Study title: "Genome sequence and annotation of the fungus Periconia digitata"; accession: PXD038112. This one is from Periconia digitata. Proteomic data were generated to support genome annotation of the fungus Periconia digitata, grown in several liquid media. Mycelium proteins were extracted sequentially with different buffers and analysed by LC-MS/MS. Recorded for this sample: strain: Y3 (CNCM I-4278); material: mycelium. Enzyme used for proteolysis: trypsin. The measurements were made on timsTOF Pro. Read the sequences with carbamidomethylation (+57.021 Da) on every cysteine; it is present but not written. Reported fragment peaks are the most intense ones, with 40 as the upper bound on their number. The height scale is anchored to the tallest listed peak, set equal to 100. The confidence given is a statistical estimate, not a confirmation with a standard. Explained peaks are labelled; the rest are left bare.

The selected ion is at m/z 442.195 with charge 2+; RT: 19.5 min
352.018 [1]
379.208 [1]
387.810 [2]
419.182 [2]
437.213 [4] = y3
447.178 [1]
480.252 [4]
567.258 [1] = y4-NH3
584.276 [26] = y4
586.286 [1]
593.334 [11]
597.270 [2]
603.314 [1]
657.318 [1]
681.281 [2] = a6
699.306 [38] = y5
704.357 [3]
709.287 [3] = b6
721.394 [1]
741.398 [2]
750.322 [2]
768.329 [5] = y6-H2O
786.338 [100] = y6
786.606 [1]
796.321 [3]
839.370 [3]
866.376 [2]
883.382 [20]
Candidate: PSDFFDR, almost certain, 99%
Chemical formula: C40H54N10O13
Theoretical neutral mass: 882.3872 Da
Protein: Amine oxidase (PDIGIT_LOCUS6462, A0A9W4XIQ2)
Residues: 640-646
Taxon: Periconia digitata
Residues the ladder does not order: F5-D6